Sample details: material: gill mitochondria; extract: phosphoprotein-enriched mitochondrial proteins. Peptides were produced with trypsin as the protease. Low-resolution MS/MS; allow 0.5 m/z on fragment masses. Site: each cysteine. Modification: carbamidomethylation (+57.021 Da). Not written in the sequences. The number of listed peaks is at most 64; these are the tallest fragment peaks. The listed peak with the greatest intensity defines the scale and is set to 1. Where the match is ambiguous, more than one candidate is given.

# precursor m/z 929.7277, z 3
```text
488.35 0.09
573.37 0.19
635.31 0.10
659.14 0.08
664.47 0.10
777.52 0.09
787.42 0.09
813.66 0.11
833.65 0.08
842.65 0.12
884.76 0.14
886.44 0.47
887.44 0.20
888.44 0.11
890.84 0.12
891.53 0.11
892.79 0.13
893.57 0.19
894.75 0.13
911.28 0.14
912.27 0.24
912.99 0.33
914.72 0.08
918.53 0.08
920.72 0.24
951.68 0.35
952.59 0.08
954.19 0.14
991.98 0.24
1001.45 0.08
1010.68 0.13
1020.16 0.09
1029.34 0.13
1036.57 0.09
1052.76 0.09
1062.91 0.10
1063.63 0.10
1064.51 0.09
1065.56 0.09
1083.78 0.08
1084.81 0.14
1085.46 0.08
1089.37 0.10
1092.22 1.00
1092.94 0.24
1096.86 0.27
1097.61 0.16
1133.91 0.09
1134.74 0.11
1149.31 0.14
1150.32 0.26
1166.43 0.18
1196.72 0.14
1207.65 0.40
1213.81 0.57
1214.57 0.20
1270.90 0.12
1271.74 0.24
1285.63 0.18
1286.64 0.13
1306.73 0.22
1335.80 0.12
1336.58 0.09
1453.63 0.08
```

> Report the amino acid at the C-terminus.
V, valine.

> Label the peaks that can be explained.
1453.63: y11+
951.68: y15++
787.42: b7+
886.44: b8+
1010.68: b17++
1092.22: b18++
1213.81: b20++
1270.90: b21++
1335.80: b22++
887.44: b8+ M+1

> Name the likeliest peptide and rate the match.
HDNSEGFVPTSYIQCHFYDQDEV
Est. probability: 99%

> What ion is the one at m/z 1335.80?
You are looking at b22++ at m/z 1335.80, which corresponds to the first 22 residues (HDNSEGFVPTSYIQCHFYDQDE), charge 2+.

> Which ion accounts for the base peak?
mz=1092.22; ion=b18++; description=the first 18 residues (HDNSEGFVPTSYIQCHFY), charge 2+

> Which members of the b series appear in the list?
b7, b8, b17, b18, b20, b21 and b22.

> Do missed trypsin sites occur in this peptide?
Missed sites: 0.